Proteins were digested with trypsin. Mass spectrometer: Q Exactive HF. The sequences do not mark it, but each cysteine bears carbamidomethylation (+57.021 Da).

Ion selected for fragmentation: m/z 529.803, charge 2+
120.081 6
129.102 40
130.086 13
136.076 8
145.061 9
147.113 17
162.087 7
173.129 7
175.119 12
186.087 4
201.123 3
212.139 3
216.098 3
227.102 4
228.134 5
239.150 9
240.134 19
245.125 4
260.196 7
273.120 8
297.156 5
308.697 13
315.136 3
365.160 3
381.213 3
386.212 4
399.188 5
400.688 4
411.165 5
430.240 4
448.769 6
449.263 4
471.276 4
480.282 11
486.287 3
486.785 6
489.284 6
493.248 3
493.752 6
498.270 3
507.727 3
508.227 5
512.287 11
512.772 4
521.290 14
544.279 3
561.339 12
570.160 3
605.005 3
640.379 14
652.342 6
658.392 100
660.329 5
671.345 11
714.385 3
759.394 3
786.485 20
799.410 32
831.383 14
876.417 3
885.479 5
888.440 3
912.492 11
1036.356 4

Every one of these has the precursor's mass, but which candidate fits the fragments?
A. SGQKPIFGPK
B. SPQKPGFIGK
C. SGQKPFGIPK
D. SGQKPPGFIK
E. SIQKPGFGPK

Best fit: D
Count the b and y ions that match: 9 for A, 3 for B, 9 for C, 12 for D and 4 for E.

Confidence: secure
Identified fragments: {"imm(F)": 120.081, "y1-H2O": 129.102, "y1-NH3": 130.086, "b2": 145.061, "y1": 147.113, "internal GQ": 186.087, "a3": 245.125, "y2": 260.196, "b3": 273.120, "y8-NH3++": 449.263, "y9++": 486.287, "b5": 498.270, "internal PPGFI": 512.287, "prec-NH3++": 521.290, "y5": 561.339, "b7": 652.342, "y6": 658.392, "y7": 786.485, "b8": 799.410, "b9": 912.492}